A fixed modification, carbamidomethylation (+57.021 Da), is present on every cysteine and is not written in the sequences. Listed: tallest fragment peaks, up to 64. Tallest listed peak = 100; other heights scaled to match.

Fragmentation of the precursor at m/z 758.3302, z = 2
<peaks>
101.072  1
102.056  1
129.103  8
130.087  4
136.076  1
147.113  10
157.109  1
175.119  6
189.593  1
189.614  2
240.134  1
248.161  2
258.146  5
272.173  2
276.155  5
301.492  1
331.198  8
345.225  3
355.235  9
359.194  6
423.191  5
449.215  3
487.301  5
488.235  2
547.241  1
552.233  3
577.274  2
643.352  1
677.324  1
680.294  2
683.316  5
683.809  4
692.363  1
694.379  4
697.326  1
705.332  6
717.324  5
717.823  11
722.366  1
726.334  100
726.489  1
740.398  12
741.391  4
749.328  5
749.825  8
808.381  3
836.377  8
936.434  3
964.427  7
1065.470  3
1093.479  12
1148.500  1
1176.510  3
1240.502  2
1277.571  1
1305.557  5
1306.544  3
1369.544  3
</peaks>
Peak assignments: {"147.113": "y(1) +K", "276.155": "y(2) +E", "423.191": "y(3) +M(ox)", "552.233": "y(4) +E", "680.294": "y(5) +Q", "449.215": "b(3) +RYE", "577.274": "b(4) +Q", "705.332": "b(5) +Q", "836.377": "b(6) +M", "964.427": "b(7) +Q", "1093.479": "b(8) +E", "547.241": "b(8)^2+", "1240.502": "b(9) +M(ox)", "1369.544": "b(10) +E", "129.103": "y(1)-H2O", "130.087": "y(1)-NH3", "258.146": "y(2)-H2O", "359.194": "y(3)-CH4SO", "488.235": "y(4)-CH4SO", "1176.510": "b(9)-CH4SO", "1305.557": "b(10)-CH4SO", "808.381": "a(6)", "936.434": "a(7)", "726.334": "parent-CH4SO^2+", "749.328": "parent-H2O^2+", "749.825": "parent-NH3^2+", "101.072": "imm(Q)", "102.056": "imm(E)", "136.076": "imm(Y)"}
Candidate sequences:
* RYEQQMQEM(ox)EK, probability 99%
Calculated monoisotopic mass: 1514.6494 Da | Share of listed intensity explained: 69% | Backbone bonds with an ion: 8 of 10 | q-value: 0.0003 | Taxon: Gallus gallus | Measured neutral mass: 1514.646 Da

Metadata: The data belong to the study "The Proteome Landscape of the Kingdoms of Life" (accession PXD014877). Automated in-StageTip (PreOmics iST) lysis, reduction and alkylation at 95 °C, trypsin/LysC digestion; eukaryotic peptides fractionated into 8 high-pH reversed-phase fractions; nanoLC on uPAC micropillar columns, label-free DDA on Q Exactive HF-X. Proteolysis was carried out with trypsin. Fragmentation used: HCD.